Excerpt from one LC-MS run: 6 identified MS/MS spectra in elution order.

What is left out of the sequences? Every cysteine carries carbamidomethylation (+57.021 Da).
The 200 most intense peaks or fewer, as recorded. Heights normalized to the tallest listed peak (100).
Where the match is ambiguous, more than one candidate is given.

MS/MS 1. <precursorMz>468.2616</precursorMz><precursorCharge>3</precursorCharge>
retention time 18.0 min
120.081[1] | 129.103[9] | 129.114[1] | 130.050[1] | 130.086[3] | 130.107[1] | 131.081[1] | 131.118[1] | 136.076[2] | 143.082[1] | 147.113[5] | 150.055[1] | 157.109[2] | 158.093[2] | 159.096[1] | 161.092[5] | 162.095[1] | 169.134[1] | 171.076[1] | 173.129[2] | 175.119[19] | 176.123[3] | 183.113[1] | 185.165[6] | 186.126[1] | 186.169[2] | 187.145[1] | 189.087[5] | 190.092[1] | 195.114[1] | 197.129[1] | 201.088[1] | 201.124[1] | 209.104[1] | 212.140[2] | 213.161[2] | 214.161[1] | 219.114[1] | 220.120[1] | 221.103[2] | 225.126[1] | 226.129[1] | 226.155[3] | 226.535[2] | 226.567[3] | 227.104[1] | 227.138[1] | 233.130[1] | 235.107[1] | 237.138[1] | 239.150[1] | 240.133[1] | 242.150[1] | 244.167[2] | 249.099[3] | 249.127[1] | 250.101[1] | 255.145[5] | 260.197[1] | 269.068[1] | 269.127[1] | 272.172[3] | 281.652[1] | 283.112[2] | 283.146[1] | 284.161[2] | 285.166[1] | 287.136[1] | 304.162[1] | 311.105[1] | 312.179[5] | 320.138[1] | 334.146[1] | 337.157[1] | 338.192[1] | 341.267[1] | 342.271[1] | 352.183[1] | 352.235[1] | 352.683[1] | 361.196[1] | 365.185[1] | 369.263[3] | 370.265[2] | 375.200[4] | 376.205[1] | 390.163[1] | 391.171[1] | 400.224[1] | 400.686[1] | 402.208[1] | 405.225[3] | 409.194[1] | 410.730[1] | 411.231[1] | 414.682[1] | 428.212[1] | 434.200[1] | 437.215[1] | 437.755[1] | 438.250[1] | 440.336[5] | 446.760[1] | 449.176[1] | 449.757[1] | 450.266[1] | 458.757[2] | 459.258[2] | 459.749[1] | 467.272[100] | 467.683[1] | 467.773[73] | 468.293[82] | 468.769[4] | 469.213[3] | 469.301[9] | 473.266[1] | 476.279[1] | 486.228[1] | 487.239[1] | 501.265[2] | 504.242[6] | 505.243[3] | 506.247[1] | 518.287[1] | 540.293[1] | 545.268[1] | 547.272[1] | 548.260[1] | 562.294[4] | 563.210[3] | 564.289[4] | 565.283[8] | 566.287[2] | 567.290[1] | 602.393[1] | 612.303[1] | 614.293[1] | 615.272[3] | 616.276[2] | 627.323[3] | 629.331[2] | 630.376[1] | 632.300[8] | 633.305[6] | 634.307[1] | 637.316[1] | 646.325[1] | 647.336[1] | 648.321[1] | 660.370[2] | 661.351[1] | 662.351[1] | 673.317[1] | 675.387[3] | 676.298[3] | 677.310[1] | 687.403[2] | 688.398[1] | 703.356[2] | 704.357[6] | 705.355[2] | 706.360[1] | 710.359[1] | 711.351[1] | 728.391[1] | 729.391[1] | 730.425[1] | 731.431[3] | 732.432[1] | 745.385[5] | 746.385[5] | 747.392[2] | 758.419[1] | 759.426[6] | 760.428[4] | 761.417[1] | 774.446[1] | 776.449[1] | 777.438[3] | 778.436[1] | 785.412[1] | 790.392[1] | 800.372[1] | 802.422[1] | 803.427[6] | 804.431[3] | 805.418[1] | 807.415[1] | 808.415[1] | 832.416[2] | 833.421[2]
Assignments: 129.103 y1-H2O+ | 129.114 immonium R | 130.086 y1-NH3+ | 147.113 y1+ | 186.126 b2+ | 281.652 y5++ | 338.192 y6++ | 400.224 y3-H2O+ | 501.265 b5+ | 545.268 y5-NH3+ | 562.294 y5+ | 612.303 b6-NH3+ | 629.331 b6+ | 675.387 y6+ | 728.391 b7+ | 729.391 b7+ isotope | 774.446 y7+
Top candidate: KGDTVQVISGRDK
Confidence in the match: 90%
Other possibilities: none
Modified residues: none
Elemental formula: C58H103N19O21
Matched intensity: 6%
Probably mixed in: TSLQEAER (2+, m/z 467.24): 175.119 y1+ | 189.087 b2+ | 304.162 y2+ | 375.200 y3+ | 504.242 y4+ | 632.300 y5+ | 745.385 y6+ | 832.416 y7+

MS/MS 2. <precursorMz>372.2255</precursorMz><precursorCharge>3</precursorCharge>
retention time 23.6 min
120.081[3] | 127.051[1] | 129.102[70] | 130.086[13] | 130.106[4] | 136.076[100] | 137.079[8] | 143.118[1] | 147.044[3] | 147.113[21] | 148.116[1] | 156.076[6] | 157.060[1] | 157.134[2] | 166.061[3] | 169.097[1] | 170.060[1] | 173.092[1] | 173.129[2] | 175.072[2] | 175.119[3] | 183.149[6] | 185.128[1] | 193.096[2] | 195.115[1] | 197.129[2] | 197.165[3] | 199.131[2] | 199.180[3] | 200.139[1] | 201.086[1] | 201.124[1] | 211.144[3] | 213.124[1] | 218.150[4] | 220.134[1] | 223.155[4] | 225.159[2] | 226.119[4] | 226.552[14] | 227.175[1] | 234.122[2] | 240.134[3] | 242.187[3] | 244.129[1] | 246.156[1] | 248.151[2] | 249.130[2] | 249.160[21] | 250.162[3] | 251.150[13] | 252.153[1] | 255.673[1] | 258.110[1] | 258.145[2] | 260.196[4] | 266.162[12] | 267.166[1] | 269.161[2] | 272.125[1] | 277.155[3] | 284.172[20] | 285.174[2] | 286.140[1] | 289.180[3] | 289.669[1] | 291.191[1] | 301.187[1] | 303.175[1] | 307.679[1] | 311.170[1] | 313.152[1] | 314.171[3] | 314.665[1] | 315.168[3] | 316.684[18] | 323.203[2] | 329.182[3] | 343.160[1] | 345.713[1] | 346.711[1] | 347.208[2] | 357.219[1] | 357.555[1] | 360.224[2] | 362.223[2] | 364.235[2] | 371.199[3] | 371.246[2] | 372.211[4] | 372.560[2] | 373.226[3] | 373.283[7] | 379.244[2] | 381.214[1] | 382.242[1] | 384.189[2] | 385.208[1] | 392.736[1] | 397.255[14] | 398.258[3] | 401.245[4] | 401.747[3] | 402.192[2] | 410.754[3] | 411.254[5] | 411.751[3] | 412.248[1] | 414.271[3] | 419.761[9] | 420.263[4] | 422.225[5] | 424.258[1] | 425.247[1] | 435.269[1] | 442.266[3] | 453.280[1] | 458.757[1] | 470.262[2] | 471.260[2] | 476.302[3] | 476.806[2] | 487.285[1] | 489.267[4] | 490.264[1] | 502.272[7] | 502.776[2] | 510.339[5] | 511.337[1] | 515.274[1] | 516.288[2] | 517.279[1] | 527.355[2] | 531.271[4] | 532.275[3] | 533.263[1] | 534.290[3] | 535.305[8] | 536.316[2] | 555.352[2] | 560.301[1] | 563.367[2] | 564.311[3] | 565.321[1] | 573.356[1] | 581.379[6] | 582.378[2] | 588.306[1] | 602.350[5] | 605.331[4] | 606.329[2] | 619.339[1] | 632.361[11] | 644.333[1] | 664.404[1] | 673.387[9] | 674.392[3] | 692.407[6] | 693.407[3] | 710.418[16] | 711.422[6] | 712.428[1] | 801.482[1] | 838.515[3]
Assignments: 129.102 y1-H2O+ | 130.086 y1-NH3+ | 130.106 y1-H2O+ isotope | 136.076 immonium Y | 137.079 immonium Y isotope | 147.113 y1+ | 148.116 y1+ isotope | 157.134 AL-CO internal | 173.092 EA-CO internal | 185.128 AL internal | 199.131 y3++ | 199.180 LL-CO internal | 201.086 EA internal | 223.155 LH-CO internal | 227.175 LL internal | 240.134 KE-H2O internal | 242.187 IK internal | 249.160 a2+ | 250.162 a2+ isotope | 251.150 LH internal | 252.153 LH internal isotope | 255.673 y4++ | 258.145 KE internal | 266.162 y2-H2O+ | 267.166 y2-H2O+ isotope | 277.155 b2+ | 284.172 y2+ | 285.174 y2+ isotope | 291.191 y5++ | 311.170 KEA-H2O internal | 314.171 EAL internal | 329.182 KEA internal | 346.711 y6-H2O++ | 364.235 LLH internal | 379.244 y3-H2O+ | 397.255 y3+ | 398.258 y3+ isotope | 410.754 y7-H2O++ | 419.761 y7++ | 420.263 y7++ isotope | 435.269 ALLH internal | 442.266 IKEA internal | 476.302 y8++ | 476.806 y8++ isotope | 510.339 y4+ | 534.290 b4+ | 581.379 y5+ | 582.378 y5+ isotope | 588.306 b5-NH3+ | 605.331 b5+ | 606.329 b5+ isotope | 692.407 y6-H2O+ | 693.407 y6-H2O+ isotope | 710.418 y6+ | 711.422 y6+ isotope | 712.428 y6+ 2nd isotope | 838.515 y7+
Top candidate: YIKEALLHK
Confidence in the match: 99%
Other possibilities: none
Modified residues: none
Elemental formula: C53H87N13O13
Matched intensity: 61%

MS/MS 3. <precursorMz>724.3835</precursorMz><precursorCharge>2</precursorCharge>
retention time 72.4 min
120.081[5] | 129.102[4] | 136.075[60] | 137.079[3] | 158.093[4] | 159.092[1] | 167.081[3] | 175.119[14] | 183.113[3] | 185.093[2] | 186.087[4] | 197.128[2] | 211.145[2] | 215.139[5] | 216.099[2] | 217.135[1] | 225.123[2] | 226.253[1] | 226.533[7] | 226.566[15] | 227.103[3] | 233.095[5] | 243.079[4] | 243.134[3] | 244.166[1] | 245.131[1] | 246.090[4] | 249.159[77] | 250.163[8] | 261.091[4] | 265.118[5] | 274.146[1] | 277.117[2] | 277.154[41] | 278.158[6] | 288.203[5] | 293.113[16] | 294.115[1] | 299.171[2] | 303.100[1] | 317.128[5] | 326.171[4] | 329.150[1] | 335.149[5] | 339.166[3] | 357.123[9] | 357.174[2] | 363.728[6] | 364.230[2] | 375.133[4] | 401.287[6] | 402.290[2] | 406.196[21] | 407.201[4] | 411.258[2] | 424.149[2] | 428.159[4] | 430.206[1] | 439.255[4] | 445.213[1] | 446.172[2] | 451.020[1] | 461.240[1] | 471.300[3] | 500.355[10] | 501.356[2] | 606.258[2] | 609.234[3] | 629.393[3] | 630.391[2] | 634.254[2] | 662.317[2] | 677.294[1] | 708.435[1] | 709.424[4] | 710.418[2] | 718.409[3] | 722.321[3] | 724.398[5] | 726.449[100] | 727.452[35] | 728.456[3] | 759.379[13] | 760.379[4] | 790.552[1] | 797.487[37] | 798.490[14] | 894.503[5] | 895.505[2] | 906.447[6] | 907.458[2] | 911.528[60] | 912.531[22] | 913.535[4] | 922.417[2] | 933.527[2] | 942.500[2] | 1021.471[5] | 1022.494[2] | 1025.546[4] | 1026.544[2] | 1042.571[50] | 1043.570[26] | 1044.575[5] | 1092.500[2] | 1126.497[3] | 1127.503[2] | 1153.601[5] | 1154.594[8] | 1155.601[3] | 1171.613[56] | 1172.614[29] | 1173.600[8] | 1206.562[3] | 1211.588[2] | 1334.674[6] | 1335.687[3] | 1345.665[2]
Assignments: 136.075 immonium Y | 137.079 immonium Y isotope | 158.093 y1-NH3+ | 175.119 y1+ | 186.087 NA internal | 227.103 PE internal | 233.095 EM-CO internal | 243.079 EM-H2O internal | 246.090 MN internal | 249.159 a2+ | 250.163 a2+ isotope | 261.091 EM internal | 265.118 YE-CO internal | 277.154 b2+ | 278.158 b2+ isotope | 288.203 y2+ | 293.113 YE internal | 294.115 YE internal isotope | 317.128 MNA internal | 326.171 PEV internal | 357.123 EMN-H2O internal | 363.728 y6++ | 364.230 y6++ isotope | 375.133 EMN internal | 401.287 y3+ | 402.290 y3+ isotope | 406.196 b3+ | 407.201 b3+ isotope | 439.255 PEVI internal | 446.172 EMNA internal | 500.355 y4+ | 501.356 y4+ isotope | 629.393 y5+ | 630.391 y5+ isotope | 634.254 b5-NH3+ | 708.435 y6-H2O+ | 709.424 y6-NH3+ | 722.321 b6+ | 726.449 y6+ | 727.452 y6+ isotope | 728.456 y6+ 2nd isotope | 797.487 y7+ | 798.490 y7+ isotope | 894.503 y8-NH3+ | 895.505 y8-NH3+ isotope | 911.528 y8+ | 912.531 y8+ isotope | 913.535 y8+ 2nd isotope | 1025.546 y9-NH3+ | 1026.544 y9-NH3+ isotope | 1042.571 y9+ | 1043.570 y9+ isotope | 1044.575 y9+ 2nd isotope | 1153.601 y10-H2O+ | 1154.594 y10-NH3+ | 1155.601 y10-NH3+ isotope | 1171.613 y10+ | 1172.614 y10+ isotope | 1334.674 y11+ | 1335.687 y11+ isotope
Top candidate: LYEMNAPEVIIR
Confidence in the match: 99%
Other possibilities: none
Modified residues: none
Elemental formula: C65H106N16O19S
Matched intensity: 83%
Probably mixed in: ELNADFPIVDCR (2+, m/z 724.85): 243.134 b2+ | 335.149 y2+ | 357.174 b3+ | 759.379 y6+ | 906.447 y7+ | 1021.471 y8+ | 1206.562 y10+

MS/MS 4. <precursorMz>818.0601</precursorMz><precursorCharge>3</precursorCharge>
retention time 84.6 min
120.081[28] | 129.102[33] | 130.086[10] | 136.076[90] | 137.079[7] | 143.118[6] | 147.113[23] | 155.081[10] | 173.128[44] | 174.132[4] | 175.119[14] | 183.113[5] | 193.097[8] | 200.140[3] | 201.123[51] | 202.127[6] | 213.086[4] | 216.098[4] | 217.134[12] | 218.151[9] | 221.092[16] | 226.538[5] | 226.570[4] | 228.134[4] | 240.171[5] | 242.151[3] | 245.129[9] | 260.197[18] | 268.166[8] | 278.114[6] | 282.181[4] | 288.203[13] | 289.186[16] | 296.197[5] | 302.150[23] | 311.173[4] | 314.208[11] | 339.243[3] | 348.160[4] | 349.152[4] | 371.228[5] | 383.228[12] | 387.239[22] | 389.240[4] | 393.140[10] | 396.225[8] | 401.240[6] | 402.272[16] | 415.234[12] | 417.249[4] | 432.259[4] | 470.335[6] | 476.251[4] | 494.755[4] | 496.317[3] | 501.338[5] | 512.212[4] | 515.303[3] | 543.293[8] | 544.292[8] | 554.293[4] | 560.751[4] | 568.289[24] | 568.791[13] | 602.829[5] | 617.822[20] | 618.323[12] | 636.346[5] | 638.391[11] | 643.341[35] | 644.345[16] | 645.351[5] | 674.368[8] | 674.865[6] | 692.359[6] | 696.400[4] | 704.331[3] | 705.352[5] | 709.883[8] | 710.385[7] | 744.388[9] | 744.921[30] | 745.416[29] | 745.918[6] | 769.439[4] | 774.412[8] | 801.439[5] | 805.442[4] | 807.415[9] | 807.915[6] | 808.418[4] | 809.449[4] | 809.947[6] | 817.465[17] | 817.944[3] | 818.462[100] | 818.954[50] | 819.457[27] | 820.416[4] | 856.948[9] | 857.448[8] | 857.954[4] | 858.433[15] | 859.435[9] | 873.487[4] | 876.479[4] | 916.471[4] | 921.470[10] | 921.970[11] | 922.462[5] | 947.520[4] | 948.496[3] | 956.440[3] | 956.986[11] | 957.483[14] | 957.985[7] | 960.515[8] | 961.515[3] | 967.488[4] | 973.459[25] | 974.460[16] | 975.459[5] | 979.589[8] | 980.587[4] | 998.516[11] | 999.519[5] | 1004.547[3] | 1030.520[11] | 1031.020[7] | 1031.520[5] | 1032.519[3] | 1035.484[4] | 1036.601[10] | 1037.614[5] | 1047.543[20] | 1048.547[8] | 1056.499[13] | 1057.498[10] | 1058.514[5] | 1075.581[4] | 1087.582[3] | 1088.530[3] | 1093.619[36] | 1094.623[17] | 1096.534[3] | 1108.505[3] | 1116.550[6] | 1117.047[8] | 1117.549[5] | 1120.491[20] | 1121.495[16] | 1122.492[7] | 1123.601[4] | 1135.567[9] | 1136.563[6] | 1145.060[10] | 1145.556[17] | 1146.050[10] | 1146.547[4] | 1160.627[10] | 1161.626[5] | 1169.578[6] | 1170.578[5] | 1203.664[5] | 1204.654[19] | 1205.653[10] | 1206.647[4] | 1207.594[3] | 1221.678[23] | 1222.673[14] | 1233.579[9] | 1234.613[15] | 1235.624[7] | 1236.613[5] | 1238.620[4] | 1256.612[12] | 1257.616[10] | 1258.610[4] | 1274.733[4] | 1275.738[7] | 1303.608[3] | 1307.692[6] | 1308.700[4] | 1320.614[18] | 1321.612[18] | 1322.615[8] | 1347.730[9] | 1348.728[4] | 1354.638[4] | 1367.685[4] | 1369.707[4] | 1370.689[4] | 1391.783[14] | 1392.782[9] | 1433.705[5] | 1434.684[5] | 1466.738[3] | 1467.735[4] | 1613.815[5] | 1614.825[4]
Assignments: 120.081 immonium F | 129.102 y1-H2O+ | 130.086 y1-NH3+ | 136.076 immonium Y | 137.079 immonium Y isotope | 147.113 y1+ | 193.097 a2+ | 221.092 b2+ | 260.197 y2+ | 278.114 b3+ | 371.228 y3-H2O+ | 389.240 y3+ | 393.140 b4+ | 807.415 y13++ | 807.915 y13++ isotope | 808.418 y13++ 2nd isotope | 856.948 y14++ | 857.448 y14++ isotope | 857.954 y14++ 2nd isotope | 921.470 y15++ | 921.970 y15++ isotope | 956.986 y16++ | 957.483 y16++ isotope | 957.985 y16++ 2nd isotope | 1030.520 y17++ | 1031.020 y17++ isotope | 1031.520 y17++ 2nd isotope | 1116.550 y19++ | 1117.047 y19++ isotope | 1117.549 y19++ 2nd isotope | 1123.601 y9+ | 1145.060 y20++ | 1145.556 y20++ isotope | 1146.050 y20++ 2nd isotope | 1146.547 y20++ 3rd isotope | 1367.685 y11+ | 1466.738 y12+ | 1467.735 y12+ isotope | 1613.815 y13+ | 1614.825 y13+ isotope
Top candidate: YGGDFAEVFVEDRYSTNIELK
Confidence in the match: 99%
Other possibilities: none
Modified residues: none
Elemental formula: C111H162N26O37
Matched intensity: 22%
Probably mixed in: SILSLM(ox)DNTPEEIR (2+, m/z 817.41): 175.119 y1+ | 201.123 b2+ | 288.203 y2+ | 314.208 b3+ | 401.240 b4+ | 417.249 y3+ | 643.341 y5+ | 744.388 y6+ | 858.433 y7+ | 973.459 y8+ | 1088.530 b10+ | 1120.491 y9+ | 1233.579 y10+ | 1320.614 y11+

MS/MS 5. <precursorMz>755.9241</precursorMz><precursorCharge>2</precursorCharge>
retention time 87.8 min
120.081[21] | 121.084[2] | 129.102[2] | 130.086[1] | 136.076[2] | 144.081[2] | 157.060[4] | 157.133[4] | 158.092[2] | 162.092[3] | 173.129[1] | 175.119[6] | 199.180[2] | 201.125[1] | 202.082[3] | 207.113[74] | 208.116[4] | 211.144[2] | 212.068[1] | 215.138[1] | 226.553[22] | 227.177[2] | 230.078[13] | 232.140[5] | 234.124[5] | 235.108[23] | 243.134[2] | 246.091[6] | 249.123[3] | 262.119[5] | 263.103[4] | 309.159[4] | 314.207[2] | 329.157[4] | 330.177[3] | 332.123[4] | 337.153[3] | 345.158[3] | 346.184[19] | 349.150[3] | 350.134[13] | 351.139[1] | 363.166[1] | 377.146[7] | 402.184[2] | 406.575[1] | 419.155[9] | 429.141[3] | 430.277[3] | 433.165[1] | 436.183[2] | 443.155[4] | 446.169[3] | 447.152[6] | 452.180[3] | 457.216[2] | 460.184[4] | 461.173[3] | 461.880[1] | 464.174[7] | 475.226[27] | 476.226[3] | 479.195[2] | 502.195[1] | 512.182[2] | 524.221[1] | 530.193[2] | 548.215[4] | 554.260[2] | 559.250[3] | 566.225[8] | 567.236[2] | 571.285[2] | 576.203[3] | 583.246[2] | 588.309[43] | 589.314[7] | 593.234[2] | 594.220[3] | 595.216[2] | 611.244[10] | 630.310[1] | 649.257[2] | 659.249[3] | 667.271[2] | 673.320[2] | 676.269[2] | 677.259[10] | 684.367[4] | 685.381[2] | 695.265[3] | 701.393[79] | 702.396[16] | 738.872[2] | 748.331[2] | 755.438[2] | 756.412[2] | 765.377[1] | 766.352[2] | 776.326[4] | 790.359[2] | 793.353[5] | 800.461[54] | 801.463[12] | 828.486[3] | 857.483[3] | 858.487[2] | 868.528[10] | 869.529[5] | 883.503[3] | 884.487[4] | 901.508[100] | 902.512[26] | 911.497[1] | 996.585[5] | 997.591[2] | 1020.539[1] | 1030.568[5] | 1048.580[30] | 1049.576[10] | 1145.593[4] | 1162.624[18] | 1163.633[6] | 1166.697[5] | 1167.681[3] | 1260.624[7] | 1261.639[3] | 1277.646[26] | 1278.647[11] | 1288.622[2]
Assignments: 158.092 y1-NH3+ | 175.119 y1+ | 246.091 b2+ | 345.158 b3+ | 402.184 b4+ | 430.277 y4+ | 868.528 y8+ | 869.529 y8+ isotope | 996.585 y9+ | 997.591 y9+ isotope | 1166.697 y11+
Top candidate: MNVGIQPLLDGVVR
Confidence in the match: 90%
Other possibilities: none
Modified residues: none
Elemental formula: C66H115N19O19S
Matched intensity: 5%
Probably mixed in: SFDNFTVLLENGR (2+, m/z 756.38): 232.140 y2+ | 235.108 b2+ | 346.184 y3+ | 350.134 b3+ | 464.174 b4+ | 475.226 y4+ | 588.309 y5+ | 611.244 b5+ | 701.393 y6+ | 800.461 y7+ | 901.508 y8+ | 1048.580 y9+ | 1162.624 y10+ | 1277.646 y11+

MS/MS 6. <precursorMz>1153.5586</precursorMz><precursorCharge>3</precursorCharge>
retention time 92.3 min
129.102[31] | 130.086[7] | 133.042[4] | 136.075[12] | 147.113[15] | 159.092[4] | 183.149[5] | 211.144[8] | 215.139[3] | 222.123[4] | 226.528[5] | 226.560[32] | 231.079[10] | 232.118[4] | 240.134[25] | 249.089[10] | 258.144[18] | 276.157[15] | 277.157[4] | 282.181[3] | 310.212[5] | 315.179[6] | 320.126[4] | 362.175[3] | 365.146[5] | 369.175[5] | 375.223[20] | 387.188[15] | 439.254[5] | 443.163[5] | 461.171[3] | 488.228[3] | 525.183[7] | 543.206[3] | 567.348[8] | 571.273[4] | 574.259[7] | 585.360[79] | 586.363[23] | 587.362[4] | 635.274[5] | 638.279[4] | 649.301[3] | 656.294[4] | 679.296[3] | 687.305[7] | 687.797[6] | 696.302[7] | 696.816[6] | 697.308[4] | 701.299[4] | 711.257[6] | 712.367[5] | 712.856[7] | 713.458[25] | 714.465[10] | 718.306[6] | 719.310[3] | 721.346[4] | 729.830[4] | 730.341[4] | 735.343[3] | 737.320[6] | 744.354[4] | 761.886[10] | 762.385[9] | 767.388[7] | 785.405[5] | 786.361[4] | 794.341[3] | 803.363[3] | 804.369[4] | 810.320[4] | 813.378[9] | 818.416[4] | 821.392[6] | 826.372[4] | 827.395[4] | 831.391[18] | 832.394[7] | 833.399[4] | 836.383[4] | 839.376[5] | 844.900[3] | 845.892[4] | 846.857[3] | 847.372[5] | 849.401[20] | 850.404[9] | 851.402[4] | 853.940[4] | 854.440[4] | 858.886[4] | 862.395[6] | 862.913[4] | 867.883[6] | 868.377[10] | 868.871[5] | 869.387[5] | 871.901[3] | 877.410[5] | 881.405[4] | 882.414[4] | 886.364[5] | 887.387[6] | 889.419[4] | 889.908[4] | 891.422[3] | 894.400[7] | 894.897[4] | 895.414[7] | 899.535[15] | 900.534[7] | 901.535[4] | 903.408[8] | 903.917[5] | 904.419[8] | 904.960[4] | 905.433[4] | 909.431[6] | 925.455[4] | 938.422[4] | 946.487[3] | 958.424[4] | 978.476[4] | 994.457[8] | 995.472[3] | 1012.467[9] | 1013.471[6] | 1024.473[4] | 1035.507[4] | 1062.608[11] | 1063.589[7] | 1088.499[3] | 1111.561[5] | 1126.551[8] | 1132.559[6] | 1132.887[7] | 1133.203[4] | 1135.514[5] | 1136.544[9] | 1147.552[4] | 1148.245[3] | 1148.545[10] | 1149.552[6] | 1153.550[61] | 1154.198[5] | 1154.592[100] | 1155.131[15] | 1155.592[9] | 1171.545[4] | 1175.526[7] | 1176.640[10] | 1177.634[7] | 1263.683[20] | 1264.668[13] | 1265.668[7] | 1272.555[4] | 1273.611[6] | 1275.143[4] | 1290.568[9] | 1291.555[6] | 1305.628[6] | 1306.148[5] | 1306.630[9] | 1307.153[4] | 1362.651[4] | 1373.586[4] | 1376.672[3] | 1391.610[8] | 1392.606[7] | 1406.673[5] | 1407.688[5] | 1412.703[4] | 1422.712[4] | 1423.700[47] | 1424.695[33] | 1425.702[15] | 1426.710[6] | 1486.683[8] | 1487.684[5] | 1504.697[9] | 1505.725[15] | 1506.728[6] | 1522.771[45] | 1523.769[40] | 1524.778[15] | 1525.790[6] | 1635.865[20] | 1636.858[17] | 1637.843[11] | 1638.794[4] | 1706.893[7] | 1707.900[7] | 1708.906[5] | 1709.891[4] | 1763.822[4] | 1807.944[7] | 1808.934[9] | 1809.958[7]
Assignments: 129.102 y1-H2O+ | 130.086 y1-NH3+ | 133.042 immonium C(cam) | 136.075 immonium Y | 147.113 y1+ | 159.092 immonium W | 183.149 PI-CO internal | 211.144 PI internal | 215.139 TI internal | 231.079 TM(ox)-H2O internal | 240.134 b2-H2O+ | 249.089 TM(ox) internal | 258.144 b2+ | 276.157 y2+ | 277.157 IY internal | 310.212 PIV internal | 315.179 WK internal | 320.126 M(ox)TA internal | 362.175 M(ox)TI internal | 365.146 SNY internal | 369.175 b3-H2O+ | 375.223 y3+ | 387.188 b3+ | 439.254 PIVE internal | 488.228 b4+ | 543.206 YYDT internal | 567.348 y5-H2O+ | 571.273 b5-CH4SO+ | 585.360 y5+ | 586.363 y5+ isotope | 587.362 y5+ 2nd isotope | 635.274 b5+ | 687.305 b11-H2O++ | 687.797 b11-NH3++ | 696.302 b11++ | 712.367 y11++ | 713.458 y6+ | 714.465 y6+ isotope | 718.306 b6-H2O+ | 719.310 b6-H2O+ isotope | 761.886 y12++ | 762.385 y12++ isotope | 785.405 b7-CH4SO+ | 826.372 b13++ | 831.391 b7-H2O+ | 832.394 b7-H2O+ isotope | 833.399 b7-H2O+ 2nd isotope | 849.401 b7+ | 850.404 b7+ isotope | 851.402 b7+ 2nd isotope | 853.940 y14++ | 854.440 y14++ isotope | 867.883 b14-H2O++ | 868.377 b14-NH3++ | 868.871 b14-NH3++ isotope | 899.535 y7+ | 900.534 y7+ isotope | 901.535 y7+ 2nd isotope | 903.408 b15-H2O++ | 903.917 b15-H2O++ isotope | 904.419 b15-H2O++ 2nd isotope | 994.457 b8-H2O+ | 1012.467 b8+ | 1013.471 b8+ isotope | 1062.608 y8+ | 1147.552 precursor-H2O+++ | 1153.550 precursor+++ | 1175.526 b9+ | 1176.640 y9+ | 1177.634 y9+ isotope | 1263.683 y10+ | 1272.555 b10-H2O+ | 1290.568 b10+ | 1305.628 y21++ | 1373.586 b22++ | 1391.610 b11+ | 1392.606 b11+ isotope | 1406.673 y11-NH3+ | 1407.688 y11-NH3+ isotope | 1412.703 y23++ | 1423.700 y11+ | 1424.695 y11+ isotope | 1425.702 y11+ 2nd isotope | 1426.710 y11+ 3rd isotope | 1486.683 b12-H2O+ | 1487.684 b12-H2O+ isotope | 1504.697 b12+ | 1505.725 y12-NH3+ | 1506.728 y12-NH3+ isotope | 1522.771 y12+ | 1523.769 y12+ isotope | 1524.778 y12+ 2nd isotope | 1525.790 y12+ 3rd isotope | 1635.865 y13+ | 1636.858 y13+ isotope | 1706.893 y14+ | 1707.900 y14+ isotope | 1708.906 y14+ 2nd isotope | 1807.944 y15+ | 1808.934 y15+ isotope
Top candidate: EKETM(ox)TIYYDTLM(ox)TAIVCSNYWKPIVEK
Confidence in the match: 99%
Other possibilities: none
Modified residues: oxidation on M5 and oxidation on M13
Elemental formula: C155H240N34O49S3
Matched intensity: 64%

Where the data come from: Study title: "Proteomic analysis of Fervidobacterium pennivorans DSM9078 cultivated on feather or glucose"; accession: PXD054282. Species of origin: Fervidobacterium pennivorans DSM 9078. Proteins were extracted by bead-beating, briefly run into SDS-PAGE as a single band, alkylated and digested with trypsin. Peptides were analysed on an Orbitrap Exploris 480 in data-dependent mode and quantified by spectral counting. Recorded for this sample: strain: DSM 9078; genome: CP003260. enzyme=trypsin. The instrument was Orbitrap Exploris 480.